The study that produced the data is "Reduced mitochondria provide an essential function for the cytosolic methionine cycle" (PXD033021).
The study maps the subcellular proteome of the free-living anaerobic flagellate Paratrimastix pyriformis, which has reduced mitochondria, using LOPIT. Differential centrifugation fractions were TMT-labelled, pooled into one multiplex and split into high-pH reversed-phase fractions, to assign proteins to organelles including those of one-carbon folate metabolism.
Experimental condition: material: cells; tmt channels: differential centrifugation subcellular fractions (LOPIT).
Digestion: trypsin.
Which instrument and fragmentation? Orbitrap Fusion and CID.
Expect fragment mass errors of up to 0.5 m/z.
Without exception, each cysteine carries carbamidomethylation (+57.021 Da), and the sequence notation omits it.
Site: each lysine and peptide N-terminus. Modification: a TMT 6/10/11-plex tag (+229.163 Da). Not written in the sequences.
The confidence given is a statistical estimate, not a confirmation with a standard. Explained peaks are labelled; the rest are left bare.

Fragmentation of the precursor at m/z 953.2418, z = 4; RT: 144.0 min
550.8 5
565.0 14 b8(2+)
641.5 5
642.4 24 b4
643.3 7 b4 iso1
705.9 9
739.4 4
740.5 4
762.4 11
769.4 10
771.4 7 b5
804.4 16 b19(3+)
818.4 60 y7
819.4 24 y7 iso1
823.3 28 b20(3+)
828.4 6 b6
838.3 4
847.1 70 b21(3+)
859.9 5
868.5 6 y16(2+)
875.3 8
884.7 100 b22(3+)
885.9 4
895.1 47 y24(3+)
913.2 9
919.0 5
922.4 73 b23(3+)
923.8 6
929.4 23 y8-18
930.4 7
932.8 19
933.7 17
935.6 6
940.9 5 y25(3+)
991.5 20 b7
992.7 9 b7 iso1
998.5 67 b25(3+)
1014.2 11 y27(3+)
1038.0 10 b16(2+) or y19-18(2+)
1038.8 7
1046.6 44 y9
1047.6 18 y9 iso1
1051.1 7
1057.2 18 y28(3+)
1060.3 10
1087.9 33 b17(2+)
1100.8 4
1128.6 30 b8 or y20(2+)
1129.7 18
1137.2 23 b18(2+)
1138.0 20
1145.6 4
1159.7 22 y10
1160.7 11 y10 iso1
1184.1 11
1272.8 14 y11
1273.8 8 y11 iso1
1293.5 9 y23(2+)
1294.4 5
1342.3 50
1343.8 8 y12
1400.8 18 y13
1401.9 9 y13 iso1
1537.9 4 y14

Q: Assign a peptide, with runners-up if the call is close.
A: {"ALIDEGYHPPTMYFPLVVHGALLVEPSENESR": "99%"}